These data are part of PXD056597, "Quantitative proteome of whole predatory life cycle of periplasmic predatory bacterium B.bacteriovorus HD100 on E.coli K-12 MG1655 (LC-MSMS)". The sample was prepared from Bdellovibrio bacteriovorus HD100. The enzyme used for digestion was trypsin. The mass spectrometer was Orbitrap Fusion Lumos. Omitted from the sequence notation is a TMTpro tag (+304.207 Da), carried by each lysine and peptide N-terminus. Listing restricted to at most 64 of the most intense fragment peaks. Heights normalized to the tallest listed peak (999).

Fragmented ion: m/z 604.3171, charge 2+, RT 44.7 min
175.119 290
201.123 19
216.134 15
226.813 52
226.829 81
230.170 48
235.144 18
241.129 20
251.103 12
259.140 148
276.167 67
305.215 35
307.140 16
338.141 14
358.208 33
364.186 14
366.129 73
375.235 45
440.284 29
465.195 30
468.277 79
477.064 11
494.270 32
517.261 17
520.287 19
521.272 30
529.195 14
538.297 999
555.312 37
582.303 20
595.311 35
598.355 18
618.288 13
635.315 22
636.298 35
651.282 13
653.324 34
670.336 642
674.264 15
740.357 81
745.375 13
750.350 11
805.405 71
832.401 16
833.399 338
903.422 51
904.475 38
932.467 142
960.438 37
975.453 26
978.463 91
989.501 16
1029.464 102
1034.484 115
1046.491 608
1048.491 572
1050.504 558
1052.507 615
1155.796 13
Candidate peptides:
1. YSDYVTR: 99%
Modifications: only the fixed ones | Precursor mass error: -0.7 ppm | Intensity explained: 51% | Cleavages seen: 6 of 6 | Protein: Protein translocase subunit SecD (secD, Q6MKZ2) | Position in protein: 236-242 | Measured neutral mass: 1206.620 Da | Residues the ladder does not order: none
Ion assignments:
y1	175.119
internal VT	201.123
y2-NH3	259.140
y2	276.167
tag ion	305.215
y3-NH3	358.208
internal YVT	364.186
internal SDY	366.129
y3	375.235
a1	440.284
internal SDYV	465.195
b1	468.277
y4-H2O	520.287
y4-NH3	521.272
y4	538.297
b2	555.312
precursor-H2O++	595.311
y5-H2O	635.315
y5-NH3	636.298
y5	653.324
b3	670.336
y6	740.357
a4	805.405
b4	833.399
a5	904.475
b5	932.467